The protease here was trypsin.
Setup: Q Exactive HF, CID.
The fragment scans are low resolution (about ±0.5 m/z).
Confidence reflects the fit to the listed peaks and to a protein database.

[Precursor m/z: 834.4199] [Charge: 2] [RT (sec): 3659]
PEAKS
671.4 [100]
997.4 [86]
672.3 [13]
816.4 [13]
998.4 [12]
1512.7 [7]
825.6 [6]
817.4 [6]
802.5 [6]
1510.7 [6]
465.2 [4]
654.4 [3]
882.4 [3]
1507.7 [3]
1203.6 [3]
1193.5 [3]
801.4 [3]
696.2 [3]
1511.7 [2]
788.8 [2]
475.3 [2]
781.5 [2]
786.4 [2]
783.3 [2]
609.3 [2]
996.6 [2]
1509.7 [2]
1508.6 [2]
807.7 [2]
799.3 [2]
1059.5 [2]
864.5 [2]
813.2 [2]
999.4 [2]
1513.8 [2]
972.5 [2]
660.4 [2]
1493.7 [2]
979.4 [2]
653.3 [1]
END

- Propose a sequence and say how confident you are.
  [TMTpro]-C[Carbamidomethyl]GSSSVDPVSVNR (high, 99%)

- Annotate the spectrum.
  b1 465.2
y4 475.3
b3 609.3
y6-H2O 653.3
y6-NH3 654.4
y6 671.4
y6 13C 672.3
b4 696.2
b5 783.3
y7 786.4
prec-H2O++ 825.6
b6 882.4
b7-H2O 979.4
b7 997.4
b7 13C 998.4
b9 1193.5
y12 1203.6
b12 1493.7

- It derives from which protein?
  Aryl hydrocarbon receptor nuclear translocator (ARNT, P27540), residues 269 to 281.

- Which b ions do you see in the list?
  b1, b3, b4, b5, b6, b7, b9 and b12.